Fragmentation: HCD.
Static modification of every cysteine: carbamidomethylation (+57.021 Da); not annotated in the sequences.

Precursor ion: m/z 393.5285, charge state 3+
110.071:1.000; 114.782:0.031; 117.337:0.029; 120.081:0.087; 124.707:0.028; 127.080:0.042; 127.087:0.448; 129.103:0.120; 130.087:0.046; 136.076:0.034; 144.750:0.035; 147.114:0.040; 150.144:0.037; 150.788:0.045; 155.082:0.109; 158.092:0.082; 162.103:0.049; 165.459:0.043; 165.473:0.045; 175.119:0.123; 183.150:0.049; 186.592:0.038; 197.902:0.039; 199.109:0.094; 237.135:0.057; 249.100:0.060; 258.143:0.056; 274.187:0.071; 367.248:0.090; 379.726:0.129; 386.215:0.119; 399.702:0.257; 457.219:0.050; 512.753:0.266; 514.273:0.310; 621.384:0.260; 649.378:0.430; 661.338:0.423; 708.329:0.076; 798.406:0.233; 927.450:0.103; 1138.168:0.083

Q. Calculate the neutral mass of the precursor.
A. Neutral mass = 3 × (m/z − 1.00728) = 1177.564 Da.

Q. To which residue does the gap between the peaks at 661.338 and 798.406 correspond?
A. Peak-to-peak difference 137.068; matches histidine (H), residue mass 137.059.

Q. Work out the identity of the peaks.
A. 175.119 -> y1+ +R, 386.215 -> y4+ +GGP, 514.273 -> y5+ +Q, 661.338 -> y6+ +F, 798.406 -> y7+ +H, 399.702 -> y7++, 927.450 -> y8+ +E, 512.753 -> y9++ +P, 155.082 -> b2+ +GP, 158.092 -> y1-NH3+, 127.087 -> a2+, 110.071 -> imm H, 120.081 -> imm F

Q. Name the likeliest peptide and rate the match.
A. GPPEHFQGGPR
Confidence in the match: 99%

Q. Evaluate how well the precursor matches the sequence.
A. Theoretical m/z 393.5282; mass error +0.7 ppm.

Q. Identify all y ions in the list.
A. y1, y4, y5, y6, y7, y8 and y9.

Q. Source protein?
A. Nesprin-4 (SYNE4, Q8N205), residues 56 to 66.